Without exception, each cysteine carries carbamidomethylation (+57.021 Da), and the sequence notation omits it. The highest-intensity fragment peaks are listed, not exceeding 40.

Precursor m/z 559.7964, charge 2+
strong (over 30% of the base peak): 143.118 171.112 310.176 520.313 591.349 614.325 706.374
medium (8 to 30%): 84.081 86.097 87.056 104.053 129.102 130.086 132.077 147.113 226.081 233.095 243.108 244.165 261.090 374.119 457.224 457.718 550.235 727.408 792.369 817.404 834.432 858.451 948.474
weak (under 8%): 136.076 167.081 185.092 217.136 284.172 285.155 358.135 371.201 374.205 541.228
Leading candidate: AVNQDAPIYK
Assignment confidence: 0.99
Mods: none | Molecular formula: C50H79N13O16 | Calculated mass: 1117.5768 Da | Share of listed intensity explained: 65% | Backbone bonds with an ion: 7 of 9 | Source protein: PTS fructose transporter subunit IIA (BATR1942_04965, A0ABM5LVH5) | Residues: 264-273 | Species: Bacillus atrophaeus | Order taken from the database: A1-V2, P7-I8
Labelled peaks: 84.081 immonium K-NH3 | 86.097 immonium L/I | 87.056 immonium N | 129.102 y1-H2O | 130.086 y1-NH3 | 136.076 immonium Y | 143.118 a2 | 147.113 y1 | 171.112 b2 | 243.108 internal-NQ | 285.155 b3 | 310.176 y2 | 358.135 internal-NQD | 374.205 internal-PIY | 520.313 y4 | 591.349 y5 | 706.374 y6 | 817.404 y7-NH3 | 834.432 y7 | 948.474 y8

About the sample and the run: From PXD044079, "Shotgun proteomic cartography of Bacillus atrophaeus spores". Sample source (organism): Bacillus atrophaeus ATCC 9372. Sample details: strain: ATCC 9372; material: spores; extract: SDS-PAGE single band, trypsin digest. The proteins were cleaved with trypsin. Source instrument: Q Exactive HF.